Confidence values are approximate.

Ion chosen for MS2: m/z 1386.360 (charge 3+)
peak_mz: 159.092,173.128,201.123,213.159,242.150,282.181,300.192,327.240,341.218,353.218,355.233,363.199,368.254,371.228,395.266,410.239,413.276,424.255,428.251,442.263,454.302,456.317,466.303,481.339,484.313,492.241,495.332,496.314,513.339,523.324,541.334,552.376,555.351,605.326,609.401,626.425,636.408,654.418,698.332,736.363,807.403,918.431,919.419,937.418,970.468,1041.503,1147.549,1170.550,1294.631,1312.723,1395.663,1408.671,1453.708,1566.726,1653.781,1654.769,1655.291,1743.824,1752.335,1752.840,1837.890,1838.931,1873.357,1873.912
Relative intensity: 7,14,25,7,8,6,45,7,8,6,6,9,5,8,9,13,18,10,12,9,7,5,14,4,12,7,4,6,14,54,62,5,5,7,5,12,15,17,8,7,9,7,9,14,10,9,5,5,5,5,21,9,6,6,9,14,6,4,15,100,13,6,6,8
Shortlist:
- SIVLAGIPVAEMAGGSHPLFNPVFVSGNPQEAYAMLESTR	fairly high
Modified residues: none; Chemical formula: C186H290N48O56S2; Calculated mass: 4156.0762 Da; Intensity explained: 58%; Protein: FtsX-like permease family protein (Amuc_0334, B2UMW7); Position in protein: 602-641; Taxon: Akkermansia muciniphila; Neutral mass: 4156.058 Da
Fragment assignments: a2+ (173.128) | b2+ (201.123) | int. IV (213.159) | int. LAG (242.150) | b3-H2O+ (282.181) | b3+ (300.192) | int. VLAG (341.218) | int. LAGI (355.233) | y3+ (363.199) | b4-H2O+ (395.266) | b4+ (413.276) | a5+ (456.317) | b5-H2O+ (466.303) | b5+ (484.313) | y4+ (492.241) | a6+ (513.339) | b6-H2O+ (523.324) | b6+ (541.334) | y5+ (605.326) | a7+ (626.425) | b7-H2O+ (636.408) | b7+ (654.418) | y12++ (698.332) | y6+ (736.363) | y7+ (807.403) | y8+ (970.468) | y9+ (1041.503) | y10+ (1170.550) | y12+ (1395.663) | y14+ (1566.726) | y33-NH3++ (1743.824) | y33++ (1752.335)

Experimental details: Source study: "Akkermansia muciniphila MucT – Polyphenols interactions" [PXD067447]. organism=Akkermansia muciniphila ATCC BAA-835. Conditions of this sample: strain: MucT (ATCC BAA-835); material: cells; medium: basal medium; treatment: vehicle control; time: 21 h. Enzymatic digestion was performed using trypsin. Peptides were fragmented with HCD and the spectra were recorded on Orbitrap Exploris 480.